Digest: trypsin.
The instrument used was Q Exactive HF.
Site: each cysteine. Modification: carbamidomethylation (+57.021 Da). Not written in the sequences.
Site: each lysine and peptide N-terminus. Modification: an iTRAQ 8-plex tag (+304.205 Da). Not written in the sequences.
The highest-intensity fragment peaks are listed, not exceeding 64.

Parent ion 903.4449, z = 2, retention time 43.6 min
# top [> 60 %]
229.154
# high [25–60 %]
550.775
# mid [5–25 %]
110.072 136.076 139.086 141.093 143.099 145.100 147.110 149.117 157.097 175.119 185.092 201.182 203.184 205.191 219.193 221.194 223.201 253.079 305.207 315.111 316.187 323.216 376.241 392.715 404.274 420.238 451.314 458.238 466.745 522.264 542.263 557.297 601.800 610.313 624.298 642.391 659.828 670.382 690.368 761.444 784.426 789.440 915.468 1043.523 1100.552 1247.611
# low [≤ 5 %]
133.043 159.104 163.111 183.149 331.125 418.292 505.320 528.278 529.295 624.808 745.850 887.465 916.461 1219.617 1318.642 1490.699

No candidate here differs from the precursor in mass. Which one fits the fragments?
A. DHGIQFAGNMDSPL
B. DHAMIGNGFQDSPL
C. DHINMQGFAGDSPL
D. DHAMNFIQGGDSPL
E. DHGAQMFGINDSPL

Option C, DHINMQGFAGDSPL. Matching the b and y ions to the spectrum gives 6 for A, 11 for B, 15 for C, 8 for D and 6 for E.

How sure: confident
Explained peaks: 110.072 immonium H, 157.097 int. SP-28, 185.092 int. SP, 229.154 y2, 316.187 y3, 331.125 int. AGDS, 420.238 b1, 542.263 b7-17^2, 550.775 b7^2, 557.297 b2, 642.391 a3, 659.828 b9^2, 670.382 b3, 745.850 b11^2, 784.426 b4, 887.465 a5, 915.468 b5, 1043.523 b6, 1100.552 b7, 1219.617 a8, 1247.611 b8, 1318.642 b9, 1490.699 b11